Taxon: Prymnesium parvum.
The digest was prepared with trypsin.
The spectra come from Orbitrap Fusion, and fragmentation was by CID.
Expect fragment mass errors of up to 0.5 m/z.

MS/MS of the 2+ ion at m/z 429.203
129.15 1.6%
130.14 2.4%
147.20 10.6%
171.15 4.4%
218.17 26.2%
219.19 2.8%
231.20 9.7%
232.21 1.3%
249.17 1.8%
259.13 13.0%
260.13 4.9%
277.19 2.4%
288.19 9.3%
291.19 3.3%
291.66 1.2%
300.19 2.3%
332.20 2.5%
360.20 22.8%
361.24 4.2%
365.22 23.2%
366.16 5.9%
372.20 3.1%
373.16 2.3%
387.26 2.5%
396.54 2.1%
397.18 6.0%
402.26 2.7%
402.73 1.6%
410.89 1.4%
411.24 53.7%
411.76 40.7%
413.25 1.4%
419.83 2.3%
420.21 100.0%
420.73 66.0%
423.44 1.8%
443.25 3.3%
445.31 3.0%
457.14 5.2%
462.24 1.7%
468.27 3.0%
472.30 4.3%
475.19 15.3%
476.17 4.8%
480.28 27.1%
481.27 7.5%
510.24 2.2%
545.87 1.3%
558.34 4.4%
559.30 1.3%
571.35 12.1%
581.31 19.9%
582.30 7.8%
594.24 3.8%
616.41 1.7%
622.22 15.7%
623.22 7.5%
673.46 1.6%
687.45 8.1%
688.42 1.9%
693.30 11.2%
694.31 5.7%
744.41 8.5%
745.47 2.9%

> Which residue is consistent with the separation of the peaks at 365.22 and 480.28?
The residue matching the gap of 115.06 is aspartate (D), residue mass 115.03.

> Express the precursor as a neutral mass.
856.391 Da, which is the difference m/z − 1.00728 multiplied by 2.

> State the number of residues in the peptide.
A total of 7 residues.

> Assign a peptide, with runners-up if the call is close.
EFTDFAK (confidence 0.99)

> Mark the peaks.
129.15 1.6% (?)
130.14 2.4% (y1-NH3)
147.20 10.6% (y1)
171.15 4.4% (?)
218.17 26.2% (y2)
219.19 2.8% (?)
231.20 9.7% (?)
232.21 1.3% (?)
249.17 1.8% (?)
259.13 13.0% (b2-H2O)
260.13 4.9% (?)
277.19 2.4% (b2)
288.19 9.3% (?)
291.19 3.3% (y5^2+)
291.66 1.2% (?)
300.19 2.3% (?)
332.20 2.5% (?)
360.20 22.8% (b3-H2O)
361.24 4.2% (b3-H2O iso1)
365.22 23.2% (y3)
366.16 5.9% (y3 iso1)
372.20 3.1% (?)
373.16 2.3% (?)
387.26 2.5% (?)
396.54 2.1% (?)
397.18 6.0% (?)
402.26 2.7% (?)
402.73 1.6% (?)
410.89 1.4% (?)
411.24 53.7% (?)
411.76 40.7% (?)
413.25 1.4% (?)
419.83 2.3% (?)
420.21 100.0% (parent-H2O^2+)
420.73 66.0% (?)
423.44 1.8% (?)
443.25 3.3% (?)
445.31 3.0% (?)
457.14 5.2% (?)
462.24 1.7% (?)
468.27 3.0% (?)
472.30 4.3% (?)
475.19 15.3% (b4-H2O)
476.17 4.8% (b4-H2O iso1)
480.28 27.1% (y4)
481.27 7.5% (y4 iso1)
510.24 2.2% (?)
545.87 1.3% (?)
558.34 4.4% (?)
559.30 1.3% (?)
571.35 12.1% (?)
581.31 19.9% (y5)
582.30 7.8% (y5 iso1)
594.24 3.8% (?)
616.41 1.7% (?)
622.22 15.7% (b5-H2O)
623.22 7.5% (b5-H2O iso1)
673.46 1.6% (?)
687.45 8.1% (?)
688.42 1.9% (?)
693.30 11.2% (b6-H2O)
694.31 5.7% (b6-H2O iso1)
744.41 8.5% (?)
745.47 2.9% (?)

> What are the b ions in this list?
b2.

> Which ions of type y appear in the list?
y1, y2, y3, y4 and y5.

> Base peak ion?
m/z 420.21 represents parent-H2O^2+, namely the whole peptide after loss of water.